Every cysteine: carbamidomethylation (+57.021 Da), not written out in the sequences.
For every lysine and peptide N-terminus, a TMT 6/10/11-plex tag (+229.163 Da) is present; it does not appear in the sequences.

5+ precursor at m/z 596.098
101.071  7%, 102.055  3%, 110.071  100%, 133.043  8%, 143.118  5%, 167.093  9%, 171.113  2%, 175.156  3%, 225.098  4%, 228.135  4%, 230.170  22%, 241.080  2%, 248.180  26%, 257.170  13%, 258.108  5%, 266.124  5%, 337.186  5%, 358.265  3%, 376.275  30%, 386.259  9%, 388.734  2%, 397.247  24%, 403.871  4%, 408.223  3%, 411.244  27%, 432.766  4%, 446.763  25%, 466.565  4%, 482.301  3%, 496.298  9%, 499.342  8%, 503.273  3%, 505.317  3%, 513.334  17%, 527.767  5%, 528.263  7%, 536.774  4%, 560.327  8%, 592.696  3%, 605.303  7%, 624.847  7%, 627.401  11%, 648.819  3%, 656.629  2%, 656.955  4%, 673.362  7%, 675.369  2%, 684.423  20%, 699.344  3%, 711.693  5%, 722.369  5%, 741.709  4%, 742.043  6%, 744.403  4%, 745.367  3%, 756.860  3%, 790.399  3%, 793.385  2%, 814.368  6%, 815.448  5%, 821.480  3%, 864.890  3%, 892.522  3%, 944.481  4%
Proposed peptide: GVLQGHAVQETDDTSHQEAACHK, probability 99%
Elemental formula: C118[13C]8H200N36[15N]2O43S
Calculated mass: 2975.4561 Da
Matched intensity: 79%
Bonds covered: 21 of 22
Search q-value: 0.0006
Species: Bos taurus
Measured neutral mass: 2975.454 Da
Peptide ends: one end was not made by the enzyme
Assigned peaks:
101.071 imm(Q)
102.055 imm(E)
110.071 imm(H)
133.043 imm(C(cam))
143.118 internal AV-CO
171.113 internal AV
225.098 internal SH
228.135 internal VQ
230.170 intact tag
257.170 y2²⁺
258.108 internal QE
266.124 internal HQ
337.186 y3²⁺
358.265 a2
376.275 y1
386.259 b2
403.871 y8³⁺
408.223 y5²⁺
411.244 b6²⁺
446.763 b7²⁺
466.565 y10³⁺
496.298 b8²⁺
499.342 b3
513.334 y2
527.767 y7-H2O²⁺
528.263 y7-NH3²⁺
536.774 y7²⁺
560.327 b9²⁺
592.696 precursor-NH3⁵⁺
605.303 y8²⁺
624.847 b10²⁺
627.401 b4
648.819 y9²⁺
673.362 y3
675.369 b11²⁺
684.423 b5
699.344 y10²⁺
744.403 y4
756.860 y11²⁺
790.399 b13²⁺
814.368 y12²⁺
821.480 b6
864.890 y13²⁺
892.522 b7
944.481 y6

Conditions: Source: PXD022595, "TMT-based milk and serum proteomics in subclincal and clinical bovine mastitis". The sample comes from Bos taurus. Recorded for this sample: material: serum. Enzymatic digestion was performed using trypsin. The peptides were measured on Q Exactive.